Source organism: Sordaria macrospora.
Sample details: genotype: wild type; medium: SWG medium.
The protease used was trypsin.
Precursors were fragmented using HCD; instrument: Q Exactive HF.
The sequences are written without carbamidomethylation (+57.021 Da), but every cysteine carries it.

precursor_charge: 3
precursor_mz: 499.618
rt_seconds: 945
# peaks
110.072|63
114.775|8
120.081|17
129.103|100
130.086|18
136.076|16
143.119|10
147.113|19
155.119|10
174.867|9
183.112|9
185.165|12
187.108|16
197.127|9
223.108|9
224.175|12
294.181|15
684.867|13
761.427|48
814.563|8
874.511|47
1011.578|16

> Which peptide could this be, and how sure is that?
KAGQTHLDRPVFK
Confidence: secure
Other candidates: none close

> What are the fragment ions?
147.113 → y1
294.181 → y2
197.127 → y3++
761.427 → y6
874.511 → y7
1011.578 → y8
684.867 → y12++
129.103 → y1-H2O
130.086 → y1-NH3
183.112 → b2-NH3
110.072 → imm(H)
120.081 → imm(F)